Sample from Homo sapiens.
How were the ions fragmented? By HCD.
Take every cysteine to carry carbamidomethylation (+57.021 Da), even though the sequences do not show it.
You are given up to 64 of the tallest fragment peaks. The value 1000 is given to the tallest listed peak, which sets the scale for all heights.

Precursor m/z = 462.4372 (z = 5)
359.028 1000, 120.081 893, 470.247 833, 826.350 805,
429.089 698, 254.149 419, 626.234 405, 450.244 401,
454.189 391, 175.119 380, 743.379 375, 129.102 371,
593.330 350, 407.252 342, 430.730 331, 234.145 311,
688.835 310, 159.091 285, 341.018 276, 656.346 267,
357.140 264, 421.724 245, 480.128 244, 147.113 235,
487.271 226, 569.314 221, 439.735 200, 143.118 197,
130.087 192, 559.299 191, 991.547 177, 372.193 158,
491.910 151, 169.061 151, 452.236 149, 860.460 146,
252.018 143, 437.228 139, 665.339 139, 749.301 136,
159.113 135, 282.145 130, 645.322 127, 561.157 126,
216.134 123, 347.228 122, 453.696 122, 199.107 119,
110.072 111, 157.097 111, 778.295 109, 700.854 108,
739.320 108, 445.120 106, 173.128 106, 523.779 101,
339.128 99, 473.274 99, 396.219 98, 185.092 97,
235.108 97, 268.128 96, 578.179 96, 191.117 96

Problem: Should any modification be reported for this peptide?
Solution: No, there is none to report.

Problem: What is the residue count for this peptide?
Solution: 21 residues long.

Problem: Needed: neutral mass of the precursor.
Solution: It comes to 2307.150 Da, via (m/z − 1.00728) × 5.

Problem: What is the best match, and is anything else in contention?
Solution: RLHWPTSLPSGDAFSSVGTHR (high)

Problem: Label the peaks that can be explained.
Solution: 120.08: immonium F; 470.25: y4; 175.12: y1; 743.38: y7; 593.33: b4; 407.25: b3; 430.73: b7-H2O 2+; 159.09: immonium W; 656.35: y6; 357.14: int PSGD; 487.27: b8-H2O 2+; 569.31: y5; 439.74: b7 2+; 991.55: b8; 372.19: y7 2+; 452.24: y4-H2O; 860.46: b7-H2O; 437.23: int LHW; 665.34: b12-H2O 2+; 110.07: immonium H; 700.85: b13-H2O 2+; 396.22: b6 2+

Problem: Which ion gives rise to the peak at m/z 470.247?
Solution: mz=470.247; ion=y4; description=the last 4 residues (GTHR), charge 1+